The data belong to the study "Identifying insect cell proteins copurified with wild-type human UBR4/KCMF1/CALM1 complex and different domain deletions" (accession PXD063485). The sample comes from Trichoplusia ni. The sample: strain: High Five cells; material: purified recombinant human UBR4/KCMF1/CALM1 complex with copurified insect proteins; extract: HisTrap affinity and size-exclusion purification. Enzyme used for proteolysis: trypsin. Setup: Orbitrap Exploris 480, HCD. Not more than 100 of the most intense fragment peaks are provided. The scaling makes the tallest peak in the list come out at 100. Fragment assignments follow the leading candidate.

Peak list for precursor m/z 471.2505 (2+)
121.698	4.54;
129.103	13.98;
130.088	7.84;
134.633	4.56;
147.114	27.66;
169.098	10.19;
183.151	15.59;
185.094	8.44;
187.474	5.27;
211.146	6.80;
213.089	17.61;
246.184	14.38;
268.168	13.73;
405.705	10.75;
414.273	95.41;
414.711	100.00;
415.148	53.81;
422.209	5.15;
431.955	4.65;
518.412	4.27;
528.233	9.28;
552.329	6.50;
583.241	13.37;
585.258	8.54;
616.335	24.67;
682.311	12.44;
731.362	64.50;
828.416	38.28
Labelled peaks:
129.103: y(1)-H2O+
130.088: y(1)-NH3+
147.114: y(1)+
169.098: internal-PA
183.151: a(2)+
185.094: internal-PD-CO
211.146: b(2)+
213.089: internal-PD
246.184: y(2)+
268.168: internal-PAV
405.705: y(8)-H2O++
414.273: y(4)+
414.711: y(8)++
415.148: internal-PDSD
528.233: b(5)+
583.241: internal-PDSDPA
616.335: y(6)+
731.362: y(7)+
828.416: y(8)+
Leading candidate: LPDSDPAVK (near certain)
Chemical formula: C41H68N10O15
Monoisotopic mass: 940.4866 Da
Precursor error: -0.1 ppm
Matched intensity: 91%
Source protein: 60S ribosomal protein L4 (LOC113508986, A0A7E5X5U8)
Protein positions: 365-373
Organism: Trichoplusia ni
Precursor neutral mass: 940.486 Da